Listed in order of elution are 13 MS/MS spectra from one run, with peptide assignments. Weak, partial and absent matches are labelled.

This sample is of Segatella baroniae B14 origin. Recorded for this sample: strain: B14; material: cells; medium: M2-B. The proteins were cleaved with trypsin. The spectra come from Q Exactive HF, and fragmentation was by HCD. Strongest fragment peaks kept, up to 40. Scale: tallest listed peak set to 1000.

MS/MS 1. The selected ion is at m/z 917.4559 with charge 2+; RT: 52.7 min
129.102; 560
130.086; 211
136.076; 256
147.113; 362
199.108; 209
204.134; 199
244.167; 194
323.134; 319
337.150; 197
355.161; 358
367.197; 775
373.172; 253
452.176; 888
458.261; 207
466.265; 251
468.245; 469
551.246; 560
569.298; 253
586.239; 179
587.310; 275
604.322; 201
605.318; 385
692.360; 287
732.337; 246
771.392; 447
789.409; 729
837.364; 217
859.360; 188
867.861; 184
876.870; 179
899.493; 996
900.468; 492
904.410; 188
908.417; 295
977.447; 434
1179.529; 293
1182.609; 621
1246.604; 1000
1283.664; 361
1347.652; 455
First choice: TPSSITPNLNNM[Oxidation]VSDVK as its M+1 isotope 90%
Calculated mass: 1831.8986 Da; From protein: Uncharacterized protein (PBR_1732, D8DW11)
Ion assignments:
129.102; 560 = y_1-H2O
130.086; 211 = y_1-NH3
136.076; 256 = ?
147.113; 362 = y_1
199.108; 209 = b_2
204.134; 199 = ?
244.167; 194 = ?
323.134; 319 = ?
337.150; 197 = ?
355.161; 358 = b_4-H2O
367.197; 775 = ?
373.172; 253 = b_4
452.176; 888 = ?
458.261; 207 = ?
466.265; 251 = ?
468.245; 469 = b_5-H2O
551.246; 560 = ?
569.298; 253 = b_6-H2O
586.239; 179 = ?
587.310; 275 = b_6
604.322; 201 = ?
605.318; 385 = ?
692.360; 287 = ?
732.337; 246 = ?
771.392; 447 = ?
789.409; 729 = ?
837.364; 217 = ?
859.360; 188 = ?
867.861; 184 = ?
876.870; 179 = ?
899.493; 996 = ?
900.468; 492 = ?
904.410; 188 = y_8-H2O
908.417; 295 = ?
977.447; 434 = ?
1179.529; 293 = ?
1182.609; 621 = y_11-CH4SO
1246.604; 1000 = y_11
1283.664; 361 = y_12-CH4SO
1347.652; 455 = y_12

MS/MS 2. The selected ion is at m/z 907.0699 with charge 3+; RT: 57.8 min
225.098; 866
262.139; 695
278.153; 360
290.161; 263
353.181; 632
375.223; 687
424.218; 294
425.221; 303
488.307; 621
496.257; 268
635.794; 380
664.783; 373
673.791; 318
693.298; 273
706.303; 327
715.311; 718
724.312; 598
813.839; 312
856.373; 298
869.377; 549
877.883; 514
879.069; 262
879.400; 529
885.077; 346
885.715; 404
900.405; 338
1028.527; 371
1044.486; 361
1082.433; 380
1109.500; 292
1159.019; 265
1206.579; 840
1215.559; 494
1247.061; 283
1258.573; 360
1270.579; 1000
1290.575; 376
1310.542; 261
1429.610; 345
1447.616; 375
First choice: HSLYGNRDDNSSTPESNSLM[Oxidation]AFMK as its M+2 isotope 90%
Calculated mass: 2716.1857 Da; From protein: Putative lipoprotein (PBR_0668, D8DZR1)
Ion assignments:
225.098; 866 = b_2
262.139; 695 = ?
278.153; 360 = y_2
290.161; 263 = ?
353.181; 632 = ?
375.223; 687 = ?
424.218; 294 = ?
425.221; 303 = y_3
488.307; 621 = ?
496.257; 268 = y_4
635.794; 380 = y_11^2
664.783; 373 = b_12-H2O^2
673.791; 318 = b_12^2
693.298; 273 = ?
706.303; 327 = ?
715.311; 718 = b_13-H2O^2
724.312; 598 = b_13^2
813.839; 312 = ?
856.373; 298 = ?
869.377; 549 = ?
877.883; 514 = ?
879.069; 262 = ?
879.400; 529 = ?
885.077; 346 = ?
885.715; 404 = ?
900.405; 338 = parent-H2O^3
1028.527; 371 = ?
1044.486; 361 = y_9
1082.433; 380 = ?
1109.500; 292 = ?
1159.019; 265 = ?
1206.579; 840 = y_11-CH4SO
1215.559; 494 = ?
1247.061; 283 = y_22^2
1258.573; 360 = y_23-CH4SO^2
1270.579; 1000 = y_11
1290.575; 376 = y_23^2
1310.542; 261 = ?
1429.610; 345 = b_13-H2O
1447.616; 375 = b_13

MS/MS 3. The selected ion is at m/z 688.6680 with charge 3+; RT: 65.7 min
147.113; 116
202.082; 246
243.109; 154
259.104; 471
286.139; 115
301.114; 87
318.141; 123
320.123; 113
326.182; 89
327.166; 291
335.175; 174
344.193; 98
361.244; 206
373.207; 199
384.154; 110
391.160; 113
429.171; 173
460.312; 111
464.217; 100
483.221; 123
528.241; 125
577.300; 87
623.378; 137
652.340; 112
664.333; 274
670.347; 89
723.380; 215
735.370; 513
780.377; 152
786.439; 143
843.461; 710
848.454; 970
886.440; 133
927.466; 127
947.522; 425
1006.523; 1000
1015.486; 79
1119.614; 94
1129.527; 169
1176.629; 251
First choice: IGDFAPSFVNEYAAAHPEK as its M+1 isotope 90%
Calculated mass: 2061.9796 Da; From protein: Isoleucine--tRNA ligase (ileS, D8DWL1)
Ion assignments:
147.113; 116 = y_1
202.082; 246 = ?
243.109; 154 = ?
259.104; 471 = ?
286.139; 115 = b_3
301.114; 87 = ?
318.141; 123 = ?
320.123; 113 = ?
326.182; 89 = ?
327.166; 291 = ?
335.175; 174 = ?
344.193; 98 = ?
361.244; 206 = ?
373.207; 199 = y_3
384.154; 110 = ?
391.160; 113 = ?
429.171; 173 = ?
460.312; 111 = ?
464.217; 100 = ?
483.221; 123 = ?
528.241; 125 = ?
577.300; 87 = ?
623.378; 137 = ?
652.340; 112 = y_6
664.333; 274 = ?
670.347; 89 = ?
723.380; 215 = y_7
735.370; 513 = ?
780.377; 152 = y_14^2
786.439; 143 = ?
843.461; 710 = ?
848.454; 970 = ?
886.440; 133 = y_8
927.466; 127 = ?
947.522; 425 = ?
1006.523; 1000 = ?
1015.486; 79 = y_9
1119.614; 94 = ?
1129.527; 169 = y_10
1176.629; 251 = ?

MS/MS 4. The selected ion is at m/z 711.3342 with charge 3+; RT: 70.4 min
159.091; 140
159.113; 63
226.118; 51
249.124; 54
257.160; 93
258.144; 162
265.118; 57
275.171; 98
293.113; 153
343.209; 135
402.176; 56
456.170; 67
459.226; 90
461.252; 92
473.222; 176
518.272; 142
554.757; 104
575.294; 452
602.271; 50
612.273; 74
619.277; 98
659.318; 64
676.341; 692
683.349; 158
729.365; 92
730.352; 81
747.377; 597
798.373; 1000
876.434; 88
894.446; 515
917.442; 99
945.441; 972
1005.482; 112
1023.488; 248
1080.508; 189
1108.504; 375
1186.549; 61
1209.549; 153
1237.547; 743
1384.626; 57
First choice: SVRPQDDFYEFATGGWQK as its M+1 isotope 99%
Calculated mass: 2129.9807 Da; From protein: Endopeptidase PepO (pepO, D8DYM9)
Ion assignments:
159.091; 140 = immonium W
159.113; 63 = a_2
226.118; 51 = int(PQ)
249.124; 54 = ?
257.160; 93 = y_2-H2O
258.144; 162 = y_2-NH3
265.118; 57 = int(YE-CO)
275.171; 98 = y_2
293.113; 153 = int(YE)
343.209; 135 = b_3
402.176; 56 = int(TGGW)
456.170; 67 = int(PQDD)
459.226; 90 = ?
461.252; 92 = y_3
473.222; 176 = b_8^2
518.272; 142 = y_4
554.757; 104 = b_9^2
575.294; 452 = y_5
602.271; 50 = ?
612.273; 74 = ?
619.277; 98 = b_10^2
659.318; 64 = y_6-NH3
676.341; 692 = y_6
683.349; 158 = b_6
729.365; 92 = y_7-H2O
730.352; 81 = y_7-NH3
747.377; 597 = y_7
798.373; 1000 = b_7
876.434; 88 = y_8-H2O
894.446; 515 = y_8
917.442; 99 = a_8
945.441; 972 = b_8
1005.482; 112 = y_9-H2O
1023.488; 248 = y_9
1080.508; 189 = a_9
1108.504; 375 = b_9
1186.549; 61 = y_10
1209.549; 153 = a_10
1237.547; 743 = b_10
1384.626; 57 = b_11

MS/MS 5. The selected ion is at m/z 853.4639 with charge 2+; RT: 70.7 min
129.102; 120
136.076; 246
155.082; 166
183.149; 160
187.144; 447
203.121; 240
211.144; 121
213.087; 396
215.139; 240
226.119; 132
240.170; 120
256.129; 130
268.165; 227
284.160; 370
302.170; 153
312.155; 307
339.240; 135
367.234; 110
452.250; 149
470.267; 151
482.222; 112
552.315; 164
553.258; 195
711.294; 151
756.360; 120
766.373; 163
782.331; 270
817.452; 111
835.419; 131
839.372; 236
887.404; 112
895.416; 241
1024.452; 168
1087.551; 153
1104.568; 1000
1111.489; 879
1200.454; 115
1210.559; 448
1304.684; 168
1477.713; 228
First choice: TISVSLPQINVYENK as its M+1 isotope 90%
Calculated mass: 1703.9094 Da; From protein: Uncharacterized protein (PBR_2807, D8DZI3)
Ion assignments:
129.102; 120 = y_1-H2O
136.076; 246 = immonium Y
155.082; 166 = ?
183.149; 160 = ?
187.144; 447 = a_2
203.121; 240 = ?
211.144; 121 = ?
213.087; 396 = ?
215.139; 240 = b_2
226.119; 132 = ?
240.170; 120 = ?
256.129; 130 = ?
268.165; 227 = ?
284.160; 370 = b_3-H2O
302.170; 153 = b_3
312.155; 307 = ?
339.240; 135 = ?
367.234; 110 = ?
452.250; 149 = ?
470.267; 151 = ?
482.222; 112 = ?
552.315; 164 = int(PQINV)
553.258; 195 = y_4
711.294; 151 = ?
756.360; 120 = ?
766.373; 163 = y_6
782.331; 270 = ?
817.452; 111 = ?
835.419; 131 = ?
839.372; 236 = ?
887.404; 112 = ?
895.416; 241 = ?
1024.452; 168 = ?
1087.551; 153 = y_9-NH3
1104.568; 1000 = y_9
1111.489; 879 = ?
1200.454; 115 = ?
1210.559; 448 = ?
1304.684; 168 = y_11
1477.713; 228 = ?

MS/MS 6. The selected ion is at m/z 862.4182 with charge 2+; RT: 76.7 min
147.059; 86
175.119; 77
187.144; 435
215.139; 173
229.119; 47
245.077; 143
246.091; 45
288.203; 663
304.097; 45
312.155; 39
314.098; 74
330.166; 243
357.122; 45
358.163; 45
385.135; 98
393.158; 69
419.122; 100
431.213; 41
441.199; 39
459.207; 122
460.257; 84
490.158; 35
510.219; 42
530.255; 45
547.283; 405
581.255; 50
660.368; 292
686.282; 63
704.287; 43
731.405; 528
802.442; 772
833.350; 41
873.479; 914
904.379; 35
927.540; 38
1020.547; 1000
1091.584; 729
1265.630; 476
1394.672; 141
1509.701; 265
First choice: TLDEC[Propionamide]AFAAAISGDLR 90%
Calculated mass: 1722.8247 Da; From protein: Putative lipoprotein (PBR_0668, D8DZR1)
Ion assignments:
147.059; 86 = ?
175.119; 77 = y_1
187.144; 435 = a_2
215.139; 173 = b_2
229.119; 47 = int(LD)
245.077; 143 = int(DE)
246.091; 45 = int(C[Propionamide]A)
288.203; 663 = y_2
304.097; 45 = int(EC[Propionamide])
312.155; 39 = b_3-H2O
314.098; 74 = ?
330.166; 243 = b_3
357.122; 45 = ?
358.163; 45 = int(LDE)
385.135; 98 = ?
393.158; 69 = int(C[Propionamide]AF)
419.122; 100 = int(DEC[Propionamide])
431.213; 41 = a_4
441.199; 39 = b_4-H2O
459.207; 122 = b_4
460.257; 84 = y_4
490.158; 35 = int(DEC[Propionamide]A)
510.219; 42 = ?
530.255; 45 = y_5-NH3
547.283; 405 = y_5
581.255; 50 = ?
660.368; 292 = y_6
686.282; 63 = b_6-H2O
704.287; 43 = b_6
731.405; 528 = y_7
802.442; 772 = y_8
833.350; 41 = b_7-H2O
873.479; 914 = y_9
904.379; 35 = b_8-H2O
927.540; 38 = ?
1020.547; 1000 = y_10
1091.584; 729 = y_11
1265.630; 476 = y_12
1394.672; 141 = y_13
1509.701; 265 = y_14

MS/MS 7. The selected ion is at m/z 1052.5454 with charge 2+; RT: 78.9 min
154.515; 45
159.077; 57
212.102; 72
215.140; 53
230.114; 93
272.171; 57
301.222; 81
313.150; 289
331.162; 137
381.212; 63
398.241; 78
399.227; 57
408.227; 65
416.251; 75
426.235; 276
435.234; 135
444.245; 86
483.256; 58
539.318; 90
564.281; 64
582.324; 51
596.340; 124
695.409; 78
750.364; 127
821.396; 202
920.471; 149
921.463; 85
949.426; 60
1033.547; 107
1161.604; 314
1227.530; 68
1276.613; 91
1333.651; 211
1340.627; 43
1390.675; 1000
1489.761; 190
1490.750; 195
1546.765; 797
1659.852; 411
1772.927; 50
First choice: TGATILGVGGDGAIVAWEYPR as its M+1 isotope 99%
Calculated mass: 2102.0797 Da; From protein: DUF4960 domain-containing protein (PBR_2402, D8DUK9)
Ion assignments:
154.515; 45 = ?
159.077; 57 = b_2
212.102; 72 = b_3-H2O
215.140; 53 = int(TI)
230.114; 93 = b_3
272.171; 57 = y_2
301.222; 81 = ?
313.150; 289 = b_4-H2O
331.162; 137 = b_4
381.212; 63 = ?
398.241; 78 = ?
399.227; 57 = ?
408.227; 65 = ?
416.251; 75 = a_5
426.235; 276 = b_5-H2O
435.234; 135 = y_3
444.245; 86 = b_5
483.256; 58 = ?
539.318; 90 = b_6-H2O
564.281; 64 = y_4
582.324; 51 = ?
596.340; 124 = b_7-H2O
695.409; 78 = b_8-H2O
750.364; 127 = y_5
821.396; 202 = y_6
920.471; 149 = y_7
921.463; 85 = ?
949.426; 60 = ?
1033.547; 107 = y_8
1161.604; 314 = y_10
1227.530; 68 = ?
1276.613; 91 = y_11
1333.651; 211 = y_12
1340.627; 43 = ?
1390.675; 1000 = y_13
1489.761; 190 = y_14
1490.750; 195 = ?
1546.765; 797 = y_15
1659.852; 411 = y_16
1772.927; 50 = y_17

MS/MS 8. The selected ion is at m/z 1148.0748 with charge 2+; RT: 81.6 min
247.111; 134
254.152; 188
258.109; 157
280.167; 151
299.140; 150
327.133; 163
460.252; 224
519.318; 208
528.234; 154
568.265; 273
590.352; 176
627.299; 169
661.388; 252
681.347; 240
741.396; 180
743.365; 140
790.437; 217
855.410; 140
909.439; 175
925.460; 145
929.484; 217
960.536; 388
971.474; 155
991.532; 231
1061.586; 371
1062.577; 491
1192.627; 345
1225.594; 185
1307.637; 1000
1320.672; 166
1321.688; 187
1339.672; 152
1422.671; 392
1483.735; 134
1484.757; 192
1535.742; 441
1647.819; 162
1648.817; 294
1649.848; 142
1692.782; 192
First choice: GTIVM[Oxidation]QLLDPATEEVIYEEK as its M+1 isotope 85%; alternatively other 15%
Calculated mass: 2293.1399 Da; From protein: Alpha-2-macroglobulin family N-region (PBR_0909, D8DVA9)
Ion assignments:
247.111; 134 = ?
254.152; 188 = b_3-H2O
258.109; 157 = ?
280.167; 151 = ?
299.140; 150 = ?
327.133; 163 = ?
460.252; 224 = ?
519.318; 208 = ?
528.234; 154 = int(PATEE)
568.265; 273 = y_4
590.352; 176 = ?
627.299; 169 = int(PATEEV)
661.388; 252 = ?
681.347; 240 = y_5
741.396; 180 = b_7-H2O
743.365; 140 = ?
790.437; 217 = ?
855.410; 140 = ?
909.439; 175 = y_7
925.460; 145 = ?
929.484; 217 = ?
960.536; 388 = ?
971.474; 155 = ?
991.532; 231 = ?
1061.586; 371 = ?
1062.577; 491 = ?
1192.627; 345 = ?
1225.594; 185 = ?
1307.637; 1000 = y_11
1320.672; 166 = ?
1321.688; 187 = ?
1339.672; 152 = ?
1422.671; 392 = y_12
1483.735; 134 = ?
1484.757; 192 = ?
1535.742; 441 = y_13
1647.819; 162 = ?
1648.817; 294 = y_14
1649.848; 142 = ?
1692.782; 192 = ?

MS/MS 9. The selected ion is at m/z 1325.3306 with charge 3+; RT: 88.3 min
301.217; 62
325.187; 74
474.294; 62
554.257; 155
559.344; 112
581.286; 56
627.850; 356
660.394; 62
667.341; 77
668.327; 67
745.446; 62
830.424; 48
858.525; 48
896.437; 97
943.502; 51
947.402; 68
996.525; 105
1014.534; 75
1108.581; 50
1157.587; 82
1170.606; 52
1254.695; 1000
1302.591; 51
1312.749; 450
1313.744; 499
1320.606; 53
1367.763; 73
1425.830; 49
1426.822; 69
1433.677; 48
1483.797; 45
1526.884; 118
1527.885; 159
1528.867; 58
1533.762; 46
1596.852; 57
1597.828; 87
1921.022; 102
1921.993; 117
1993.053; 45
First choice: GTGSVTQSNDPLYIVDGFEAPNINDIPPSDIASIDVLK as its M+2 isotope 80%; alternatively other 20%
Ion assignments:
301.217; 62 = ?
325.187; 74 = int(PNI)
474.294; 62 = y_4
554.257; 155 = int(PNIND)
559.344; 112 = ?
581.286; 56 = ?
627.850; 356 = y_12^2
660.394; 62 = ?
667.341; 77 = int(PNINDI)
668.327; 67 = ?
745.446; 62 = y_7
830.424; 48 = ?
858.525; 48 = y_8
896.437; 97 = ?
943.502; 51 = ?
947.402; 68 = b_10
996.525; 105 = y_19^2
1014.534; 75 = ?
1108.581; 50 = ?
1157.587; 82 = ?
1170.606; 52 = ?
1254.695; 1000 = y_12
1302.591; 51 = b_13-H2O
1312.749; 450 = ?
1313.744; 499 = ?
1320.606; 53 = b_13
1367.763; 73 = y_13
1425.830; 49 = ?
1426.822; 69 = ?
1433.677; 48 = b_14
1483.797; 45 = ?
1526.884; 118 = ?
1527.885; 159 = ?
1528.867; 58 = ?
1533.762; 46 = ?
1596.852; 57 = y_15
1597.828; 87 = ?
1921.022; 102 = y_18
1921.993; 117 = ?
1993.053; 45 = ?

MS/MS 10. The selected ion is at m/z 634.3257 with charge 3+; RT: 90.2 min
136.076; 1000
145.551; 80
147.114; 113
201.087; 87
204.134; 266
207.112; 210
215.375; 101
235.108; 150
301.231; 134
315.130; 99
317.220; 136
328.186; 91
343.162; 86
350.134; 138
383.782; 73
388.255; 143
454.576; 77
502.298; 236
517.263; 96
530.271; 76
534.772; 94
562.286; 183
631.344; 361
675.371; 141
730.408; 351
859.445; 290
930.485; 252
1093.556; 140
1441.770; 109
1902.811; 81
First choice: YADVLLMYAEVENALGK as its M+2 isotope 99%
Calculated mass: 1897.9496 Da; From protein: SusD/RagB family protein (PBR_0284, D8DV05)
Ion assignments:
136.076; 1000 = immonium Y
145.551; 80 = ?
147.114; 113 = y_1
201.087; 87 = int(AE)
204.134; 266 = y_2
207.112; 210 = a_2
215.375; 101 = ?
235.108; 150 = b_2
301.231; 134 = ?
315.130; 99 = int(ENA)
317.220; 136 = y_3
328.186; 91 = int(DVL)
343.162; 86 = int(VEN)
350.134; 138 = b_3
383.782; 73 = ?
388.255; 143 = y_4
454.576; 77 = ?
502.298; 236 = y_5
517.263; 96 = ?
530.271; 76 = ?
534.772; 94 = ?
562.286; 183 = b_5
631.344; 361 = y_6
675.371; 141 = b_6
730.408; 351 = y_7
859.445; 290 = y_8
930.485; 252 = y_9
1093.556; 140 = y_10
1441.770; 109 = ?
1902.811; 81 = ?

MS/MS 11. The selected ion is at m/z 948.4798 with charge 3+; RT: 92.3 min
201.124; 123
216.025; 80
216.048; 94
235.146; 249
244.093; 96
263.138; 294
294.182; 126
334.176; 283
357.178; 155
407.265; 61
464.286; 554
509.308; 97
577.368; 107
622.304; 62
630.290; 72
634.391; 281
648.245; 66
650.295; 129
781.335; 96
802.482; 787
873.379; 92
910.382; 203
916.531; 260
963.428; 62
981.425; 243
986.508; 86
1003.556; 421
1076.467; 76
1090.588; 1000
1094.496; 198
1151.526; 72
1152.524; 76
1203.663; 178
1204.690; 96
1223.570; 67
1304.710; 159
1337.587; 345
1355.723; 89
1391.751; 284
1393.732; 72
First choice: YVAMGGAMEALGADISTISSNPAGIGLFK as its M+2 isotope 99%
Calculated mass: 2840.4089 Da; From protein: Uncharacterized protein (PBR_0146, D8DXW1)
Ion assignments:
201.124; 123 = int(IS)
216.025; 80 = ?
216.048; 94 = ?
235.146; 249 = a_2
244.093; 96 = int(GAD)
263.138; 294 = b_2
294.182; 126 = y_2
334.176; 283 = b_3
357.178; 155 = int(LGAD)
407.265; 61 = y_3
464.286; 554 = y_4
509.308; 97 = int(PAGIGL)
577.368; 107 = y_5
622.304; 62 = a_7
630.290; 72 = ?
634.391; 281 = y_6
648.245; 66 = ?
650.295; 129 = b_7
781.335; 96 = b_8
802.482; 787 = y_8
873.379; 92 = ?
910.382; 203 = b_9
916.531; 260 = y_9
963.428; 62 = ?
981.425; 243 = b_10
986.508; 86 = ?
1003.556; 421 = y_10
1076.467; 76 = ?
1090.588; 1000 = y_11
1094.496; 198 = b_11
1151.526; 72 = b_12
1152.524; 76 = b_12 iso1
1203.663; 178 = y_12
1204.690; 96 = ?
1223.570; 67 = ?
1304.710; 159 = y_13
1337.587; 345 = b_14
1355.723; 89 = ?
1391.751; 284 = y_14
1393.732; 72 = ?

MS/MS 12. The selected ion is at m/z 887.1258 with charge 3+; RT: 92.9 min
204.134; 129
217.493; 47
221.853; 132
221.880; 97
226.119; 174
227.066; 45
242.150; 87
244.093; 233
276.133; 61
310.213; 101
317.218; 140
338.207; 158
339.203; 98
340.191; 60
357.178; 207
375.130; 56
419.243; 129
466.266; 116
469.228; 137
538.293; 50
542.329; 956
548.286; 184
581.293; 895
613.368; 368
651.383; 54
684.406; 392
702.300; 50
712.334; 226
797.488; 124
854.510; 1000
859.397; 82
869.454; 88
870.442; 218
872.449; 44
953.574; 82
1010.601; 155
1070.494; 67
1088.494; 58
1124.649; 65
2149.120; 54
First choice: QLIQDMFQTLDNSNGVGLAAPQIGK as its M+1 isotope 85%; alternatively other 15%
Calculated mass: 2657.3483 Da; From protein: Peptide deformylase (def, D8DUP0)
Ion assignments:
204.134; 129 = y_2
217.493; 47 = ?
221.853; 132 = ?
221.880; 97 = ?
226.119; 174 = int(PQ)
227.066; 45 = ?
242.150; 87 = b_2
244.093; 233 = int(QD)
276.133; 61 = int(FQ)
310.213; 101 = ?
317.218; 140 = y_3
338.207; 158 = b_3-NH3
339.203; 98 = int(PQI)
340.191; 60 = ?
357.178; 207 = int(IQD)
375.130; 56 = ?
419.243; 129 = y_9-NH3^2
466.266; 116 = b_4-NH3
469.228; 137 = ?
538.293; 50 = ?
542.329; 956 = y_5
548.286; 184 = ?
581.293; 895 = b_5-NH3
613.368; 368 = y_6
651.383; 54 = ?
684.406; 392 = y_7
702.300; 50 = ?
712.334; 226 = b_6-NH3
797.488; 124 = y_8
854.510; 1000 = y_9
859.397; 82 = b_7-NH3
869.454; 88 = ?
870.442; 218 = ?
872.449; 44 = ?
953.574; 82 = y_10
1010.601; 155 = y_11
1070.494; 67 = ?
1088.494; 58 = ?
1124.649; 65 = y_12
2149.120; 54 = ?

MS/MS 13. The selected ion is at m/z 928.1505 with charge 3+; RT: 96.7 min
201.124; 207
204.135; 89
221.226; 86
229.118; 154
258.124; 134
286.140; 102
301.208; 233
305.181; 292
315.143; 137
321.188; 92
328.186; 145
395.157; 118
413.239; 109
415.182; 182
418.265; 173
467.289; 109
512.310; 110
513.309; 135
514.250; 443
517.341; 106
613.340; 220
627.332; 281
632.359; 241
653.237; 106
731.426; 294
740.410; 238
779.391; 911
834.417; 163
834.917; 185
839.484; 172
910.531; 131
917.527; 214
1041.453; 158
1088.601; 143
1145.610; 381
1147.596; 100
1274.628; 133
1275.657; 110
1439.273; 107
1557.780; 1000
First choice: DLVDAILVAWQPGEEGGNSVVDVLTGK as its M+1 isotope 98%
Calculated mass: 2780.4232 Da; From protein: Exo-1,4-beta glucosidase (PBR_0352, D8DY03)
Ion assignments:
201.124; 207 = a_2
204.135; 89 = y_2
221.226; 86 = ?
229.118; 154 = b_2
258.124; 134 = int(AW)
286.140; 102 = int(VDA)
301.208; 233 = ?
305.181; 292 = y_3
315.143; 137 = int(WQ)
321.188; 92 = ?
328.186; 145 = b_3
395.157; 118 = ?
413.239; 109 = int(DAIL)
415.182; 182 = ?
418.265; 173 = y_4
467.289; 109 = ?
512.310; 110 = ?
513.309; 135 = ?
514.250; 443 = b_5
517.341; 106 = ?
613.340; 220 = ?
627.332; 281 = b_6
632.359; 241 = y_6
653.237; 106 = ?
731.426; 294 = y_7
740.410; 238 = b_7
779.391; 911 = y_16^2
834.417; 163 = y_17-H2O^2
834.917; 185 = y_17-H2O^2 iso1
839.484; 172 = b_8
910.531; 131 = b_9
917.527; 214 = y_9
1041.453; 158 = ?
1088.601; 143 = y_11
1145.610; 381 = y_12
1147.596; 100 = ?
1274.628; 133 = ?
1275.657; 110 = ?
1439.273; 107 = ?
1557.780; 1000 = y_16